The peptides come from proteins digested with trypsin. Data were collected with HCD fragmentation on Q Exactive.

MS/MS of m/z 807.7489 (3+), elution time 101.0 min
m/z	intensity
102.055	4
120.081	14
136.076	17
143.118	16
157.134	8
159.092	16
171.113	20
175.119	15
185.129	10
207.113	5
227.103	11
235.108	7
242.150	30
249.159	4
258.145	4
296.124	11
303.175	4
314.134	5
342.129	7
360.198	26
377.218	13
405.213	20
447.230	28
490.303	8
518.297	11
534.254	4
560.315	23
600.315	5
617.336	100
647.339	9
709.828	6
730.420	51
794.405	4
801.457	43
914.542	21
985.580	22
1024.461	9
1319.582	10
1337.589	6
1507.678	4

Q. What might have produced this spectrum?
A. GIAYIEFDDPESVALALGLSGQR
Reliability: 99%
Not ruled out: none

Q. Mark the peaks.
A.
ion	m/z
y1	175.119
y2	303.175
y3	360.198
y4	447.230
y5	560.315
y6	617.336
y7	730.420
y8	801.457
y9	914.542
y10	985.580
b2	171.113
b3	242.150
b4	405.213
b5	518.297
b6	647.339
b7	794.405
b9	1024.461
b12	1337.589
y6-NH3	600.315
b12-H2O	1319.582
a2	143.118
a4	377.218
a5	490.303
IA-CO internal	157.134
IA internal	185.129
AY-CO internal	207.113
PE internal	227.103
AY internal	235.108
SVA internal	258.145
PES-H2O internal	296.124
PES internal	314.134
DPE internal	342.129
E immonium	102.055
F immonium	120.081
Y immonium	136.076

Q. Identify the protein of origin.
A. Caper, isoform A (Caper, Q9VM49), residues 279 to 301.

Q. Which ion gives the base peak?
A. The m/z 617.336 peak is y6, meaning the last 6 residues (GLSGQR), charge 1+.